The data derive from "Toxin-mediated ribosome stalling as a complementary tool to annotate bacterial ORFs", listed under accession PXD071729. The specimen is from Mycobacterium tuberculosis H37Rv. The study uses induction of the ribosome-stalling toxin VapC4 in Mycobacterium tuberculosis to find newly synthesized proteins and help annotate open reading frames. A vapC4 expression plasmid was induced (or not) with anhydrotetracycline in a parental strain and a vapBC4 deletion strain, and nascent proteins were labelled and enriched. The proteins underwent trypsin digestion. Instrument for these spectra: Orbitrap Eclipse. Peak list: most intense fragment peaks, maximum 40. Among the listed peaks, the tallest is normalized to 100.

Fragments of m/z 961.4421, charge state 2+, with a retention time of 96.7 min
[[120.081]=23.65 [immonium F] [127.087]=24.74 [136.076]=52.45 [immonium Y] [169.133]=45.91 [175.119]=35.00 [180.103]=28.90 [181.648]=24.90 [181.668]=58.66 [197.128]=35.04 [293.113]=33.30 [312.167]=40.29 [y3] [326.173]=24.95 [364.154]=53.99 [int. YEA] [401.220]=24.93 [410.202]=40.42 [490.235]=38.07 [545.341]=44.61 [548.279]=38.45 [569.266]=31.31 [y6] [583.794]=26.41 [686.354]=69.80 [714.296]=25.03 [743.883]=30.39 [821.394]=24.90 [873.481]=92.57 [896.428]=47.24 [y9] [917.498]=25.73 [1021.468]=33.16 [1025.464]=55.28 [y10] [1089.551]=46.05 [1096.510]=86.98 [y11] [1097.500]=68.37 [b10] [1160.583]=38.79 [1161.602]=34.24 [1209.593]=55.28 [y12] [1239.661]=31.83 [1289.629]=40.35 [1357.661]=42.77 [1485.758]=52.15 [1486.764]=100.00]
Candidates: {"AMYEAFLAEAQQGEAHVG": "probable, 90%"}
Calculated mass: 1920.8676 Da | Precursor mass error: +1.1 ppm | Matched intensity: 30% | Bond coverage: 7 of 17 | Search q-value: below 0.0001 | Protein match: HTH-type transcriptional regulatory protein RaaS (raaS, O86312) | Location: 195-212 | Species: Mycobacterium tuberculosis | Observed mass: 1920.870 Da | Stretches of unproven order: A1-F6, G13-A15, H16-G18
Probably co-isolated: IM(ox)TGAPVPTGATAIVPVEATDGGVDSVAIR, charge 3, m/z 961.17; its peaks: y1 175.119, b5 490.235, y5 545.341, b7 686.354, y9 873.481, y11 1089.551, y13 1289.629, y15 1485.758